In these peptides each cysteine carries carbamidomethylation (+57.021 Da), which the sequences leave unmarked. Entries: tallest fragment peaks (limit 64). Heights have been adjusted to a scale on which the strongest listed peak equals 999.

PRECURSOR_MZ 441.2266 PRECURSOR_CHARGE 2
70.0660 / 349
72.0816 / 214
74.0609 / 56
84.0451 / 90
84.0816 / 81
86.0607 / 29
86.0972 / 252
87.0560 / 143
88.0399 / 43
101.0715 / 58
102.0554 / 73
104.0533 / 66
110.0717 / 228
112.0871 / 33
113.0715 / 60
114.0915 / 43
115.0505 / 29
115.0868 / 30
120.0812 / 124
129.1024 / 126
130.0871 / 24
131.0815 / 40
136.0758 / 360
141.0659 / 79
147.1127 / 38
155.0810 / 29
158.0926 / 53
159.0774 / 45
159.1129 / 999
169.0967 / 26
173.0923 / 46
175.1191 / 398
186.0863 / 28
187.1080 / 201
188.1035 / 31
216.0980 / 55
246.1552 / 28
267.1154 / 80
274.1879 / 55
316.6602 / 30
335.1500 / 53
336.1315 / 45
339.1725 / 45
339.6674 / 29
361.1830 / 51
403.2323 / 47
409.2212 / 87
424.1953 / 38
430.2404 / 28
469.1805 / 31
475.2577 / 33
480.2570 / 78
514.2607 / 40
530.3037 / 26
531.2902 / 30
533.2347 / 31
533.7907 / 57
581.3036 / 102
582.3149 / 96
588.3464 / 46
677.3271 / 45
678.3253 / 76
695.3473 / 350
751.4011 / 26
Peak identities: y1+ (175.1191) | y2+ (246.1552) | y3+ (409.2212) | y4+ (480.2570) | y5+ (581.3036) | y6+ (695.3473) | b2+ (187.1080) | y1-NH3+ (158.0926) | y6-NH3+ (678.3253) | y6-H2O++ (339.1725) | y6-NH3++ (339.6674) | b2-H2O+ (169.0967) | a2+ (159.1129) | int(TA-H2O) (155.0810) | int(TA) (173.0923) | int(NT-CO) (188.1035) | int(NT) (216.0980) | V immonium (72.0816) | T immonium (74.0609) | N immonium (87.0560) | R-NH3 immonium (112.0871) | Y immonium (136.0758)
Ranked matches:
1) SVNTAYAR 0.99
Chemical formula: C37H60N12O13 | Calculated mass: 880.4403 Da | Mass error: -1.9 ppm | Bond coverage: 6 of 7 | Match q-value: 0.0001 | Source protein: Tetratricopeptide repeat protein (MXAN_1922, Q1DB07) | Location: 961-968 | Observed mass: 880.439 Da | Residues whose order the peaks leave open: S1-V2

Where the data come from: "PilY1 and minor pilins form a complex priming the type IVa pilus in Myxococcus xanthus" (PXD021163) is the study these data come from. Sampled organism(s): Myxococcus xanthus DK 1622. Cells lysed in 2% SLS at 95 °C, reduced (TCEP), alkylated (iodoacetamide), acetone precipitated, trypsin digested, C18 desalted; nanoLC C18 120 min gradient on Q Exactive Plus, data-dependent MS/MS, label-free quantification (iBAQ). Recorded for this sample: strain: DK1622 derivative. The protease used was trypsin.